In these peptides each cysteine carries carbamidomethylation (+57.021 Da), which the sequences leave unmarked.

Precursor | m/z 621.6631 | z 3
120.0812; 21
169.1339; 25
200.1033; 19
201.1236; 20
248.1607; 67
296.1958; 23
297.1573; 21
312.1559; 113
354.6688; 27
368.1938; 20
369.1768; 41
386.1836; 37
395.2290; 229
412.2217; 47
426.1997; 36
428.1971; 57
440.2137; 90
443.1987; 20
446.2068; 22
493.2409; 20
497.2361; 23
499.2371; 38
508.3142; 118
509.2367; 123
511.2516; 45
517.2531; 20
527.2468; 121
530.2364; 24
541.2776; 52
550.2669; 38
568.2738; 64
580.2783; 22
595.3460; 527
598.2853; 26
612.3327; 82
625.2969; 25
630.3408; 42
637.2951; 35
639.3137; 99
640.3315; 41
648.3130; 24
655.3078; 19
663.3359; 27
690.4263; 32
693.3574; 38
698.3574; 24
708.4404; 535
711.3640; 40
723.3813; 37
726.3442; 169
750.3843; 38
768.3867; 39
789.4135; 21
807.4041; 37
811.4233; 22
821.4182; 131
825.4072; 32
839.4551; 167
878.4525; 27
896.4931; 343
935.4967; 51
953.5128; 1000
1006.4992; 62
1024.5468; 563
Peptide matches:
1. AGAPVDGASLAGGMLSIFTK, probability 0.99
Mods: none
Molecular formula: C82H135N21O26S
Theoretical neutral mass: 1861.9608 Da
Mass error: +3.6 ppm
Bonds covered: 13 of 19
Stretches of unproven order: A1-A3, V5-D6, G13-L15, T19-K20
Annotation: imm. F 120.0812 | b3 200.1033 | int SL 201.1236 | y2 248.1607 | b4 297.1573 | int PVD 312.1559 | int PVDG 369.1768 | y3 395.2290 | int PVDGA 440.2137 | b6-H2O 493.2409 | y4 508.3142 | b6 511.2516 | int PVDGAS 527.2468 | b7-H2O 550.2669 | b7 568.2738 | y5 595.3460 | b8 639.3137 | y6-H2O 690.4263 | b9 726.3442 | b10-H2O 821.4182 | y8 896.4931 | y9-H2O 935.4967 | y9 953.5128 | b13-H2O 1006.4992 | y10 1024.5468

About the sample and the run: Organisms in this study: Homo sapiens and Toxoplasma gondii RH. Experimental condition: strain: RH AP2XII-1 mAID / AP2XI-2 mAID; material: infected human foreskin fibroblast cells; genotype: AP2XII-1 and AP2XI-2 conditional double knockdown (auxin-inducible degron); treatment: indole-3-acetic acid (AP2 depletion); time: 48 h; medium: DMEM with 10% fetal bovine serum. The digestion used trypsin. Mass spectrometer: Q Exactive HF.